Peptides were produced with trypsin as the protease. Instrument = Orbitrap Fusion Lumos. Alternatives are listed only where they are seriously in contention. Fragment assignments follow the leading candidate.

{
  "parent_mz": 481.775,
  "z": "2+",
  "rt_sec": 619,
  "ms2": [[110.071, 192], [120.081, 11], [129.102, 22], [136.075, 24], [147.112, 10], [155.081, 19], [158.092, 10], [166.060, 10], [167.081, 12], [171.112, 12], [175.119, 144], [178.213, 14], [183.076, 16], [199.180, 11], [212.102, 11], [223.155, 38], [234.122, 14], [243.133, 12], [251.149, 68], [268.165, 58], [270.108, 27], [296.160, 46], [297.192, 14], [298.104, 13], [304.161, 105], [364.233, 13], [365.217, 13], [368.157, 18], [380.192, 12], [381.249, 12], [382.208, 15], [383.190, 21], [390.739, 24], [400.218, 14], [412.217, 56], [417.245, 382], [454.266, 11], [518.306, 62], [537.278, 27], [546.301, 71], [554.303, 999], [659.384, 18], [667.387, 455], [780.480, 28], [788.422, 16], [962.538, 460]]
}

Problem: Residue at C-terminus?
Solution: Arginine, symbol R.

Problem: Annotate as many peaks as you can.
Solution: 175.12 -> y1 +R, 304.16 -> y2 +E, 417.25 -> y3 +L, 554.30 -> y4 +H, 667.39 -> y5 +L, 780.48 -> y6 +I, 390.74 -> y6^2, 183.08 -> b2 +(pyro)-QA, 296.16 -> b3 +I, 546.30 -> b5 +LH, 659.38 -> b6 +L, 788.42 -> b7 +E, 158.09 -> y1-NH3, 400.22 -> y3-NH3, 537.28 -> y4-NH3, 155.08 -> a2, 268.17 -> a3, 518.31 -> a5, 962.54 -> precursor, 223.16 -> internal LH-CO, 243.13 -> internal LE, 251.15 -> internal LH, 364.23 -> internal ILH, 380.19 -> internal HLE, 110.07 -> immonium H

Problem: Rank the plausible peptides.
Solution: (pyro)-QAILHLER (almost certain, 99%)

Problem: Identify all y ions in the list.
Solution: y1, y2, y3, y4, y5 and y6.